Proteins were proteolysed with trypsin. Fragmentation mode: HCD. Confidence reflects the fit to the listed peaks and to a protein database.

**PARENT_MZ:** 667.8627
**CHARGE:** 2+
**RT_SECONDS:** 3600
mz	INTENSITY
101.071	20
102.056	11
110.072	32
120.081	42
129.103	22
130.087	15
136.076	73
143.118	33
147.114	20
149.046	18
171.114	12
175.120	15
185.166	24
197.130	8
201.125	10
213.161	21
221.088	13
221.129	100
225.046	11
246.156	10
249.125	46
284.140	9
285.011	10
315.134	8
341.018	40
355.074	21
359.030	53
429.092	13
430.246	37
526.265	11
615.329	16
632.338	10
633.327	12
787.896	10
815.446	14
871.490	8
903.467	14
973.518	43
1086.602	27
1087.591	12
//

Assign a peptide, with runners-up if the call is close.
TFLGTSLGQPWK, 0.99

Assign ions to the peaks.
* 101.071 = immonium Q
* 120.081 = immonium F
* 129.103 = y1-H2O
* 130.087 = y1-NH3
* 147.114 = y1
* 221.129 = a2
* 249.125 = b2
* 430.246 = y3
* 615.329 = y5
* 815.446 = y7
* 973.518 = y9
* 1086.602 = y10

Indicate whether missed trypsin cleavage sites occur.
Missed sites: 0.

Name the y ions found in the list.
y1, y3, y5, y7, y9 and y10.

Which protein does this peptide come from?
Protein N-terminal amidase (NTA1, P40354), residues 367 to 378.

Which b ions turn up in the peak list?
b2.